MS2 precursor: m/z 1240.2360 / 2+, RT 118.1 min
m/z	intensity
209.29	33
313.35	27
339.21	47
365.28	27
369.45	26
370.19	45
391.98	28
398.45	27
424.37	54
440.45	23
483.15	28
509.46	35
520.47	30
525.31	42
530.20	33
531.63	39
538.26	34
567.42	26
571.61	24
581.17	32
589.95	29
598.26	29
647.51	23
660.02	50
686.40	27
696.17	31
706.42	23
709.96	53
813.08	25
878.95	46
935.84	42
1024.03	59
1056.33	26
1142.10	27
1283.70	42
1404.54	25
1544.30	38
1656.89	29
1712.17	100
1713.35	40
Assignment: AALGLVGSVPAVESVPLPGLVLAPPR
Reliability: 60%
Observed mass: 2478.457 Da
Labelled peaks: 1712.17 y17 | 525.31 b6 | 1713.35 y17 13C | 1544.30 y15 | 313.35 b4 | 398.45 a5 | 369.45 y3 | 440.45 y4

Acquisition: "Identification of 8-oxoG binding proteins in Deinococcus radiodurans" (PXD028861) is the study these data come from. The sample comes from Deinococcus radiodurans R1 = ATCC 13939 = DSM 20539. The sample: strain: R1 (ATCC 13939); material: whole-cell lysate; genotype: wild type; treatment: 8-oxoG-modified RNA bait; medium: TGY; time: harvested at OD600 0.8; extract: RNA affinity pull-down eluate. Peptides were produced with trypsin as the protease. Spectra were acquired by HCD fragmentation. Expect fragment mass errors of up to 0.5 m/z.